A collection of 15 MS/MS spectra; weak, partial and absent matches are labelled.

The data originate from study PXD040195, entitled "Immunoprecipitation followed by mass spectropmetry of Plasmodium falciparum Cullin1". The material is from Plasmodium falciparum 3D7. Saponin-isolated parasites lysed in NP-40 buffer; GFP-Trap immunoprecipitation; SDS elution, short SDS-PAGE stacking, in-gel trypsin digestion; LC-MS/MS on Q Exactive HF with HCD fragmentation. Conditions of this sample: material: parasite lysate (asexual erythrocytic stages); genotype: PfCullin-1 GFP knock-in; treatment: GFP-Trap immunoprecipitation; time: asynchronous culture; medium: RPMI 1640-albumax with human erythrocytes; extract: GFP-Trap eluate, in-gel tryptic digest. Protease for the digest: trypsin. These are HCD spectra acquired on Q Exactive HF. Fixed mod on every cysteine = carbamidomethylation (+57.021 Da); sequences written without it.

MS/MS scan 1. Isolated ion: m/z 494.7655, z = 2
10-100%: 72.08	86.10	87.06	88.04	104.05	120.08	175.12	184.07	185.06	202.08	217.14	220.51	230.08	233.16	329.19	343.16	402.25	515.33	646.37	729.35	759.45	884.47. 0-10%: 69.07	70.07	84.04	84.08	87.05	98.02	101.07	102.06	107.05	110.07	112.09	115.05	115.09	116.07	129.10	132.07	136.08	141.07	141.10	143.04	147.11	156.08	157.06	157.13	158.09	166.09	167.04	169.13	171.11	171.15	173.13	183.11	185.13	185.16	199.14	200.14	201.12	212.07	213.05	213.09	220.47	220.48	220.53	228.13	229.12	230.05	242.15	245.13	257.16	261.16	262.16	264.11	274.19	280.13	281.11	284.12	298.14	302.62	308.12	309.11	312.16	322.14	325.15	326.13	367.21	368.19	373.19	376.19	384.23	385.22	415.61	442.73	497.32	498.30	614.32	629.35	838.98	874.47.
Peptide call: NS[Formyl]LMNLLR
How sure: 0.70
Runners-up: NS[Formyl]LMLNLR, 0.10; [Formyl]-NSLMNLLR, 0.10
Matched peaks, assuming the first: 86.10 is immonium L/I; 87.06 is a1; 104.05 is immonium M; 112.09 is immonium R-17; 158.09 is y1-17; 175.12 is y1; 200.14 is int(NL-28); 201.12 is int(S[Formyl]L-28); 202.08 is a2; 212.07 is b2-18; 213.05 is b2-17; 217.14 is int(LM-28); 228.13 is int(NL); 229.12 is int(S[Formyl]L); 230.08 is b2; 245.13 is int(LM); 325.15 is b3-18; 326.13 is b3-17; 343.16 is b3; 498.30 is y4-17; 515.33 is y4; 629.35 is y5-17; 646.37 is y5; 759.45 is y6

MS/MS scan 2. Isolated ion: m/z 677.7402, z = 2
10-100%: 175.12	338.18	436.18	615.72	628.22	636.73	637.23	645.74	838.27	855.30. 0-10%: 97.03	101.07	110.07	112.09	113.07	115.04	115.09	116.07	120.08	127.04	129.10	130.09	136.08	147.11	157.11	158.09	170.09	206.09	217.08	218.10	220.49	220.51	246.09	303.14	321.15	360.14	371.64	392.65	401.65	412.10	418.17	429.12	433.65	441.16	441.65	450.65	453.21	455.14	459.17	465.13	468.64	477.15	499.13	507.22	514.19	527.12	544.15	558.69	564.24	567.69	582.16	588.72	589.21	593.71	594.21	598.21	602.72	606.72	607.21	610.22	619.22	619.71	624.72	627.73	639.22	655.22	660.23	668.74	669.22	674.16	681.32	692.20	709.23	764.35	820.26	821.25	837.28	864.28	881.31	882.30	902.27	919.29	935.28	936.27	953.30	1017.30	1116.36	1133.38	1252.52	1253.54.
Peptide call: NMQDM[Oxidation]VEDYR plus a calcium ion in place of two protons (+37.947 Da), site not determined
How sure: 0.90
Organism: Homo sapiens
Matched peaks: 101.07 is immonium Q; 112.09 is immonium R-17; 136.08 is immonium Y; 157.11 is y1-18; 158.09 is y1-17; 175.12 is y1; 218.10 is a2; 246.09 is b2; 321.15 is y2-17; 338.18 is y2; 436.18 is y3-17; 453.21 is y3; 499.13 is a4; 527.12 is b4; 564.24 is y4-18; 645.74 is parent-64^2; 668.74 is parent-18^2; 669.22 is parent-17^2; 674.16 is b5; 681.32 is y5; 709.23 is b6-64; 764.35 is y6-64; 838.27 is b7-64; 902.27 is b7; 953.30 is b8-64; 1017.30 is b8; 1116.36 is b9-64

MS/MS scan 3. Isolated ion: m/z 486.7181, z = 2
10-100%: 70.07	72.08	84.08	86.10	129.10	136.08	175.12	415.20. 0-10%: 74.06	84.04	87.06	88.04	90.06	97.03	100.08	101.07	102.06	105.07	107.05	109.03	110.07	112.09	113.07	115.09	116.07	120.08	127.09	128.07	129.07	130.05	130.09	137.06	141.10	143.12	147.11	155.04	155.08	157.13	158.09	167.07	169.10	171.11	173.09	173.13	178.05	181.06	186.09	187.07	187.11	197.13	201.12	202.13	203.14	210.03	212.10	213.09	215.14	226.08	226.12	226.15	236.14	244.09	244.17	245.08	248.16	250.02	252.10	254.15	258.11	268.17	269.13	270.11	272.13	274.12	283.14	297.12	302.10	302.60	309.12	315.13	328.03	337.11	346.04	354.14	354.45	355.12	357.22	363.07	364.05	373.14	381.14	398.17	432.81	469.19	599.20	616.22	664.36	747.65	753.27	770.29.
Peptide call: ENAGEDPGLA
How sure: 0.45
Matched peaks: 70.07 is immonium P; 84.04 is immonium E-18; 86.10 is immonium L/I; 87.06 is immonium N; 88.04 is immonium D; 90.06 is y1; 102.06 is a1; 203.14 is y2; 226.08 is b2-18; 244.09 is b2; 258.11 is int(AGE); 268.17 is int(PGL); 270.11 is int(DPG); 297.12 is b3-18; 302.10 is int(GED); 315.13 is b3; 354.14 is b4-18; 355.12 is b4-17; 357.22 is y4; 373.14 is int(AGED); 599.20 is b6-17; 616.22 is b6; 753.27 is b8-17; 770.29 is b8

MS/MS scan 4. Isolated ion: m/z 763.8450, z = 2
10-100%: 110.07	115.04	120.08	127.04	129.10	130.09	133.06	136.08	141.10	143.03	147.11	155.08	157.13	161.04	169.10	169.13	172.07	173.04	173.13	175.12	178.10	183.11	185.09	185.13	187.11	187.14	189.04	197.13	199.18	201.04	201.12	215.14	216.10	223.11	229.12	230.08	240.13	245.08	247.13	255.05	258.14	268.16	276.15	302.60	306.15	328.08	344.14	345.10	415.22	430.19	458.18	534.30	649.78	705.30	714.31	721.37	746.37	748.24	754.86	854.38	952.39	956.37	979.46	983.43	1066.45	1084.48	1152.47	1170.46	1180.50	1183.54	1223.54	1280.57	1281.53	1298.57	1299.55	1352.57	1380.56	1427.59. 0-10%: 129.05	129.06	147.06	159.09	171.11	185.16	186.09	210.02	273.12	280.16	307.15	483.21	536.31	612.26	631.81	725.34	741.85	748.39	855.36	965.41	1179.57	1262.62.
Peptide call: VEDVTEELENAEK with a sodium ion in place of a proton (+21.982 Da); the site is not settled
How sure: 0.90
Organism: Plasmodium falciparum
Matched peaks: 129.10 is y1-18; 130.09 is y1-17; 147.11 is y1; 201.12 is a2; 229.12 is b2; 258.14 is y2-18; 276.15 is y2; 344.14 is b3; 483.21 is y8-18^2; 612.26 is y5; 649.78 is y11^2; 705.30 is y12-18^2; 714.31 is y12^2; 725.34 is y6; 854.38 is y7; 965.41 is y8-18; 983.43 is y8; 1066.45 is b9; 1084.48 is y9; 1180.50 is b10; 1183.54 is y10; 1280.57 is y11-18; 1281.53 is y11-17; 1298.57 is y11; 1380.56 is b12; 1427.59 is y12

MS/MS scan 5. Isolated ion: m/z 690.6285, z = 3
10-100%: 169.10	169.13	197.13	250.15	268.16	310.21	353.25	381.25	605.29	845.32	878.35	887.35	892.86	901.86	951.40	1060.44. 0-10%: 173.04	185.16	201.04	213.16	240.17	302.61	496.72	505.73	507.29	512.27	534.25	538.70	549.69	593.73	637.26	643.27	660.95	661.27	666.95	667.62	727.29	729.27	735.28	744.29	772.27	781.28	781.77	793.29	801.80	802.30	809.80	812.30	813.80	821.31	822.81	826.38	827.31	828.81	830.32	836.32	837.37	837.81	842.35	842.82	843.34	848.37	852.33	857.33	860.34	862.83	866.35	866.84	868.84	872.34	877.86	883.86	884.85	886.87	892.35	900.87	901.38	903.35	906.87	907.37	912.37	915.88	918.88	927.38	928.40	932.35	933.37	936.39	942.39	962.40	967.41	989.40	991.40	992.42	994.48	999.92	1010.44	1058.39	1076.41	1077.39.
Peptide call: not identified

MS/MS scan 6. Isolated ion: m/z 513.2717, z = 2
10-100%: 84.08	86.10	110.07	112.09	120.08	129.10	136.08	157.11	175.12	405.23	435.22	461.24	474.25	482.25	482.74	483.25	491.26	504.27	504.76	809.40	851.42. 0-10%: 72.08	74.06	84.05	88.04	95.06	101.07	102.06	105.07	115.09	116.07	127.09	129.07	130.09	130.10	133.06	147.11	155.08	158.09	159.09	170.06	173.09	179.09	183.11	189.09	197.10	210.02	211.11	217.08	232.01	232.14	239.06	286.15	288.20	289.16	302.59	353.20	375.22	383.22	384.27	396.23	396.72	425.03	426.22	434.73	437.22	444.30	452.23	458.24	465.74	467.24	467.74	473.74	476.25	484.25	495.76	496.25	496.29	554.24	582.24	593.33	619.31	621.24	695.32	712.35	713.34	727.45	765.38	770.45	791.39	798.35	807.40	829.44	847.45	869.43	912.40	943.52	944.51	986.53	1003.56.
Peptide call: SEITELRR with a sodium ion in place of a proton (+21.982 Da) (unlocalised)
How sure: 0.80
Matched peaks: 74.06 is immonium T; 84.05 is immonium E-18; 86.10 is immonium L/I; 102.06 is immonium E; 112.09 is immonium R-17; 157.11 is y1-18; 158.09 is y1-17; 175.12 is y1; 189.09 is a2; 217.08 is b2; 396.23 is y6-18^2; 396.72 is y6-17^2; 405.23 is y6^2; 426.22 is b7^2; 444.30 is y3; 461.24 is y7-17^2; 504.27 is parent-18^2; 504.76 is parent-17^2; 554.24 is a5; 582.24 is b5; 695.32 is b6; 851.42 is b7

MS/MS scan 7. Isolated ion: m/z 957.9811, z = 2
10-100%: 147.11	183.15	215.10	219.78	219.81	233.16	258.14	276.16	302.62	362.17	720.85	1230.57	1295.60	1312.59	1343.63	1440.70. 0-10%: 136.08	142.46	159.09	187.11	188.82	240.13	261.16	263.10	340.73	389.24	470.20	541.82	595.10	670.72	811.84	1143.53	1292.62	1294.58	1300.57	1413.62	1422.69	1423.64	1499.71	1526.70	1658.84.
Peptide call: VDFIPISGFEGDNLIEK with a sodium ion in place of a proton (+21.982 Da); the site is not settled
How sure: 0.90
Organism: Plasmodium falciparum
Matched peaks: 147.11 is y1; 187.11 is a2; 215.10 is b2; 233.16 is int(FI-28); 258.14 is y2-18; 261.16 is int(FI); 263.10 is int(DF); 276.16 is y2; 362.17 is b3; 389.24 is y3; 720.85 is y13^2; 1143.53 is y10; 1230.57 is y11; 1343.63 is y12; 1413.62 is b13; 1422.69 is y13-18; 1440.70 is y13; 1526.70 is b14

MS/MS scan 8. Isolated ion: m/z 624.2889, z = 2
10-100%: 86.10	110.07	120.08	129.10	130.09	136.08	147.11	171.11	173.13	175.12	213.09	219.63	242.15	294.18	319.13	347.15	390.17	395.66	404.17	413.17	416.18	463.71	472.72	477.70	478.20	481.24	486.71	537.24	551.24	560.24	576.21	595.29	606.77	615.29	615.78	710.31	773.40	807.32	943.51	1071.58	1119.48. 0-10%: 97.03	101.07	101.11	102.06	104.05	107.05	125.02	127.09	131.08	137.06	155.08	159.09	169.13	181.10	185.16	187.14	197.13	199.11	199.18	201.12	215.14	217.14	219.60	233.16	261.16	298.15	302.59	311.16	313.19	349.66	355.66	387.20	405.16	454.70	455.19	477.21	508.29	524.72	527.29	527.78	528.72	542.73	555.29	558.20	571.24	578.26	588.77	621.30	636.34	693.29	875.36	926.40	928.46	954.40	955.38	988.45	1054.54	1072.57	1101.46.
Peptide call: AGLALNDNFFK with a calcium ion in place of two protons (+37.947 Da); the site is not settled
How sure: 0.60
Matched peaks: 86.10 is immonium L/I; 101.07 is a2; 101.11 is immonium K; 120.08 is immonium F; 129.10 is y1-18; 130.09 is y1-17; 147.11 is y1; 242.15 is b3; 294.18 is y2; 313.19 is b4; 555.29 is y4; 588.77 is y10^2; 615.29 is parent-18^2; 615.78 is parent-17^2; 693.29 is b7; 807.32 is b8; 926.40 is a9; 954.40 is b9; 1101.46 is b10

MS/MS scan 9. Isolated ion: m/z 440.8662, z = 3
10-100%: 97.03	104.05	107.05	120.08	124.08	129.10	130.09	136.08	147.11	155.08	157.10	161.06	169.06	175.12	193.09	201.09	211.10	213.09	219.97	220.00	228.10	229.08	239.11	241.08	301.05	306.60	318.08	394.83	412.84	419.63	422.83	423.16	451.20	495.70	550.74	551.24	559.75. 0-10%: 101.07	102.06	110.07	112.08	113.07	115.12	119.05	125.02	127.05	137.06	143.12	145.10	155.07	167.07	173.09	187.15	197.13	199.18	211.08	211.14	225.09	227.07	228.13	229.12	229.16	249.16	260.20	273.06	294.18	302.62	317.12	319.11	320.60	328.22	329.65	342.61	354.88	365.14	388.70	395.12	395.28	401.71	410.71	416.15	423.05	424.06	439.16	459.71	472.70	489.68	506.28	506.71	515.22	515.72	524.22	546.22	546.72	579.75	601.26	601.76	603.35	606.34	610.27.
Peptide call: TTAENEFVMLK with a calcium ion in place of two protons (+37.947 Da); the site is not settled
How sure: 0.90
Organism: Homo sapiens
Matched peaks: 102.06 is immonium E; 104.05 is immonium M; 120.08 is immonium F; 129.10 is y1-18; 130.09 is y1-17; 147.11 is y1; 260.20 is y2; 451.20 is y7-17^2; 459.71 is y7^2; 515.22 is y8-18^2; 515.72 is y8-18^2 iso1; 524.22 is y8^2; 550.74 is y9-18^2; 551.24 is y9-17^2; 559.75 is y9^2; 601.26 is y10-18^2; 601.76 is y10-17^2; 610.27 is y10^2

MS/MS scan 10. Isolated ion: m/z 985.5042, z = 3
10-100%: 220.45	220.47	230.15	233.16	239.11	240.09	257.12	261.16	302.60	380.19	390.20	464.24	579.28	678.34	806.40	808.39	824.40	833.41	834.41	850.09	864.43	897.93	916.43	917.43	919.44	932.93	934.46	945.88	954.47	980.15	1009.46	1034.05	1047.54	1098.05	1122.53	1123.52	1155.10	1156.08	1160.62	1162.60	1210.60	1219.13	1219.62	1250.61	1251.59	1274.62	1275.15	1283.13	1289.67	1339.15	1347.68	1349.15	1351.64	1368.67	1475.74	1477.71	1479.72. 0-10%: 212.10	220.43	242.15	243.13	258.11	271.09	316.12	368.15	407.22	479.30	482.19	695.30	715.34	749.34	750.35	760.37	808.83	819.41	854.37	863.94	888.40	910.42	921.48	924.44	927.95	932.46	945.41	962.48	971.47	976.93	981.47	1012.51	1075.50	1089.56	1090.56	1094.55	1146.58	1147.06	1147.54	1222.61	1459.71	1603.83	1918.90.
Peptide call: none found

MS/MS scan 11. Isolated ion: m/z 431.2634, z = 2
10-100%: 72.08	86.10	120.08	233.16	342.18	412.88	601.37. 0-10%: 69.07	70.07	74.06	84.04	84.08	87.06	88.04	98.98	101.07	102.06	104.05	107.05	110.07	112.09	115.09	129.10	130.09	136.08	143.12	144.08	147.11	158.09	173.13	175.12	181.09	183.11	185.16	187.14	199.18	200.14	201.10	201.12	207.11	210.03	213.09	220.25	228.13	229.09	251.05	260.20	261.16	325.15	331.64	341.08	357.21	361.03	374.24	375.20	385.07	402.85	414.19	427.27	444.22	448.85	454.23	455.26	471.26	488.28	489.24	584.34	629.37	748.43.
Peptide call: IFINNIK
How sure: 0.98
Explained intensity: 70%
Matched peaks: 84.08 is immonium K-17; 86.10 is immonium L/I; 87.06 is immonium N; 120.08 is immonium F; 129.10 is y1-18; 130.09 is y1-17; 147.11 is y1; 200.14 is int(IN-28); 201.10 is int(NN-28); 228.13 is int(IN); 229.09 is int(NN); 233.16 is a2; 260.20 is y2; 261.16 is b2; 342.18 is int(INN); 357.21 is y3-17; 374.24 is b3; 375.20 is int(FIN); 455.26 is int(INNI); 471.26 is b4-17; 488.28 is b4; 584.34 is y5-17; 601.37 is y5; 748.43 is y6

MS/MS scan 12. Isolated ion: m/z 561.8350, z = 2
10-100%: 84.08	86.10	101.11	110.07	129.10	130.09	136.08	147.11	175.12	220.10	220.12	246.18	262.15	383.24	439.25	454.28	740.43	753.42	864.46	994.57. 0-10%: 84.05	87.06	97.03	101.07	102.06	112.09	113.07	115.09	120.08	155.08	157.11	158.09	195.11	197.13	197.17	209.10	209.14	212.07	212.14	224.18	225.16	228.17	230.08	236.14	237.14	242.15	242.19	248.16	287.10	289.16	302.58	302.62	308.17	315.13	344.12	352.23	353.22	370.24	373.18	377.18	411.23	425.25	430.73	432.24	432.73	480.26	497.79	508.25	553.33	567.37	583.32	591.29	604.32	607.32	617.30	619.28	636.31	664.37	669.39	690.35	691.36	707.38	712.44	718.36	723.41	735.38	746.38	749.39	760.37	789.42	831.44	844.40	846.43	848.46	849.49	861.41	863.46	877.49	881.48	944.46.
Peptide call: KIQEVVIKK with a potassium ion in place of a proton (+37.956 Da) (unlocalised)
How sure: 0.90
Organism: Plasmodium falciparum
Matched peaks: 84.05 is immonium Q-17; 84.08 is immonium K-17; 86.10 is immonium L/I; 101.07 is immonium Q; 101.11 is a1; 129.10 is y1-18; 130.09 is y1-17; 147.11 is y1; 224.18 is b2-18; 225.16 is b2-17; 242.19 is b2; 352.23 is b3-18; 353.22 is b3-17; 370.24 is b3; 432.24 is y7-18^2; 432.73 is y7-17^2; 497.79 is y8^2; 619.28 is b5-17; 636.31 is b5; 707.38 is a6; 718.36 is b6-17; 735.38 is b6; 753.42 is y6; 831.44 is b7-17; 848.46 is b7; 864.46 is y7-17; 881.48 is y7; 994.57 is y8

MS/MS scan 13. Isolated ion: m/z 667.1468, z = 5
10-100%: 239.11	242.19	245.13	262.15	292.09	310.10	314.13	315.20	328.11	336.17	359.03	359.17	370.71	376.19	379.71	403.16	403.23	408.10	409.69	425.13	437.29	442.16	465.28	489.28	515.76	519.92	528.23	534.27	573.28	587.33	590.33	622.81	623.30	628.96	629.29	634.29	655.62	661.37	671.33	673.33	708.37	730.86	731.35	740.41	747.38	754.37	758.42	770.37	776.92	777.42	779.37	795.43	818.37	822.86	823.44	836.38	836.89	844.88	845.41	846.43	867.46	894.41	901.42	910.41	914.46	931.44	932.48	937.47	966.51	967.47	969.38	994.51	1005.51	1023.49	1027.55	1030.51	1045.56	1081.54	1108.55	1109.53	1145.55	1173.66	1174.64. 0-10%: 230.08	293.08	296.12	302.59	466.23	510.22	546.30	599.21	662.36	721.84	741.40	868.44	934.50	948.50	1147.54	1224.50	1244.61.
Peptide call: IITHPNFNGNTLDNDIMLIKLSSPATLNSR + a sodium ion in place of a proton (+21.982 Da) (site open)
How sure: 0.90
Organism: Sus scrofa
Matched peaks: 262.15 is y2; 336.17 is int(THP); 359.17 is y3-17; 370.71 is y7-18^2; 376.19 is y3; 379.71 is y7^2; 437.29 is a4; 465.28 is b4; 489.28 is y4; 587.33 is y11^2; 590.33 is y5; 661.37 is y6; 708.37 is y19^3; 721.84 is b13-17^2; 740.41 is y7-18; 741.40 is y7-17; 758.42 is y7; 823.44 is b7; 836.38 is b15-17^2; 836.89 is b15-17^2 iso1; 844.88 is b15^2; 901.42 is b16^2; 914.46 is y9-18; 932.48 is y9; 937.47 is b8; 948.50 is b26^3; 966.51 is a9; 994.51 is b9; 1005.51 is y18^2; 1023.49 is b18^2; 1027.55 is y10-18; 1045.56 is y10; 1108.55 is b10; 1173.66 is y11

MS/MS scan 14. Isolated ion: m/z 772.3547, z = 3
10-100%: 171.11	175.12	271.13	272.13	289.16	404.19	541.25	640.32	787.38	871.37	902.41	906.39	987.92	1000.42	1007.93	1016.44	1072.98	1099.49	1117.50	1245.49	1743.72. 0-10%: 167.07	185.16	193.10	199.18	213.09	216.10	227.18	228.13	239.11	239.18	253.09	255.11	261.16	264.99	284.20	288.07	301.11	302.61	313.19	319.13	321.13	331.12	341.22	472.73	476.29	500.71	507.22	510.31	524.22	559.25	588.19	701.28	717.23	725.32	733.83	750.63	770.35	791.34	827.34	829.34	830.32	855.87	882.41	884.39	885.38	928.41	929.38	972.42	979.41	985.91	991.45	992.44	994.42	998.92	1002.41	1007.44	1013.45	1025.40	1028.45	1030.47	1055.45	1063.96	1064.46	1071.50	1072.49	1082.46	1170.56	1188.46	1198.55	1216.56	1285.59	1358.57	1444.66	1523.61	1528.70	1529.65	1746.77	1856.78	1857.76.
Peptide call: GILGYTEDEVVSQDFVHDNR with a sodium ion in place of a proton (+21.982 Da); the site is not settled
How sure: 0.90
Organism: Plasmodium falciparum
Matched peaks: 171.11 is b2; 175.12 is y1; 199.18 is int(IL-28); 216.10 is int(SQ); 227.18 is int(IL); 253.09 is int(HD); 271.13 is y4^2; 272.13 is y2-17; 284.20 is b3; 289.16 is y2; 331.12 is int(SQD); 341.22 is b4; 404.19 is y3; 507.22 is y8-17^2; 524.22 is y4-17; 541.25 is y4; 559.25 is y9^2; 640.32 is y5; 770.35 is y6-17; 787.38 is y6; 791.34 is y13^2; 855.87 is y14^2; 871.37 is b8; 885.38 is y7-17; 902.41 is y7; 906.39 is y15^2; 972.42 is a9; 979.41 is y16-17^2; 987.92 is y16^2; 1000.42 is b9; 1007.44 is y17-18^2; 1007.93 is y17-17^2; 1013.45 is y8-17; 1016.44 is y17^2; 1030.47 is y8; 1064.46 is y18-17^2; 1071.50 is a10; 1072.98 is y18^2; 1099.49 is b10; 1117.50 is y9; 1170.56 is a11; 1198.55 is b11; 1216.56 is y10; 1285.59 is b12

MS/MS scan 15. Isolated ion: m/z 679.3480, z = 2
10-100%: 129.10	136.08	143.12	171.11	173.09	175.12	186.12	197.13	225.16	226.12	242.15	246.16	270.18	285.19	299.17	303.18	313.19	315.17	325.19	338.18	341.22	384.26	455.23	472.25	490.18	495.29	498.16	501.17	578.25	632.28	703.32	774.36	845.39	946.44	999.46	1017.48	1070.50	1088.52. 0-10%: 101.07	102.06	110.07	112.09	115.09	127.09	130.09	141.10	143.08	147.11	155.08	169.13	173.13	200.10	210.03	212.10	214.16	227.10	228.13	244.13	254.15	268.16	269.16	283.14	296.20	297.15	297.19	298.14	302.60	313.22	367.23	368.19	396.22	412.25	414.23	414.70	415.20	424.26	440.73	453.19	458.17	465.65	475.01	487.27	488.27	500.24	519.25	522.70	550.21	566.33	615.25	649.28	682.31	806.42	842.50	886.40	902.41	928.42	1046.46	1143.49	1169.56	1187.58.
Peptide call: unidentified